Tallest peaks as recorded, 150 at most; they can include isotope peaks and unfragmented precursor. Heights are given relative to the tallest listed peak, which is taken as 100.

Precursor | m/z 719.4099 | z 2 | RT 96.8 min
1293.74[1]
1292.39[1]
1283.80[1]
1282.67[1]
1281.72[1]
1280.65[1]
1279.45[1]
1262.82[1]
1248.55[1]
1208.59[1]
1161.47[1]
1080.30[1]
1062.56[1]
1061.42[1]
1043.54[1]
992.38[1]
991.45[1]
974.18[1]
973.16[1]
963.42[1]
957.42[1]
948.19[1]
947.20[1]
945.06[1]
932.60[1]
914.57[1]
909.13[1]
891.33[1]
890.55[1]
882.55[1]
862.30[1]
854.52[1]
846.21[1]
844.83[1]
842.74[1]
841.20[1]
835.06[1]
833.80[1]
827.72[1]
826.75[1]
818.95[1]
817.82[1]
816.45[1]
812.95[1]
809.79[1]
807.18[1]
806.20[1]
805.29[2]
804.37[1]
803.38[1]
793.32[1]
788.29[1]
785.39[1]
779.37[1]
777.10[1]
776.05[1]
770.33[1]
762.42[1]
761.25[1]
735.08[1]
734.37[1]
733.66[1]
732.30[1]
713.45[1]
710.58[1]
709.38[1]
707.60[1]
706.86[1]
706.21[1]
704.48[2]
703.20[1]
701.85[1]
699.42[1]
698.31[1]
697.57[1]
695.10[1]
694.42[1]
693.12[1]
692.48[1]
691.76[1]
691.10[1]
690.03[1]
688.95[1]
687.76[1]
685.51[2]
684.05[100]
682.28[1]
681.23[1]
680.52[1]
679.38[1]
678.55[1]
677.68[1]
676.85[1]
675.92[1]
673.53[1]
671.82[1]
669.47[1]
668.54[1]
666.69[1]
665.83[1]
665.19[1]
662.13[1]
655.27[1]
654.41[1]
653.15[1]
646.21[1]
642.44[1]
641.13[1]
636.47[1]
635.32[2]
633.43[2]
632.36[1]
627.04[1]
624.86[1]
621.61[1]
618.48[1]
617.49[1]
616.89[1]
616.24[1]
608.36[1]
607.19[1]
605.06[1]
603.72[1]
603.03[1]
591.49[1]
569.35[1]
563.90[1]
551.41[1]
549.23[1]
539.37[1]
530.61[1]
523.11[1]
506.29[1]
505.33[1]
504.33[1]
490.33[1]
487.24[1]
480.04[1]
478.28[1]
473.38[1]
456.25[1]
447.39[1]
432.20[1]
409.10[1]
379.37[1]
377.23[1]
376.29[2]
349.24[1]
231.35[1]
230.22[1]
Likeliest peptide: [+229.1629]-FEEVAWAK[+229.1629]
Match confidence: 0.90
Mods: a TMT 6/10/11-plex tag on the N-terminus and a TMT 6/10/11-plex tag on K8; Precursor mass error: -1.2 ppm; Explained intensity: 2%; Bonds covered: 1 of 7; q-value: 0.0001
Matched peaks:
ion	m/z
y4	704.48

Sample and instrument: Sample: Mus musculus. The proteins had been digested by trypsin. MS/MS fragmentation: CID. Fragment masses are of low resolution, good to about 0.5 m/z.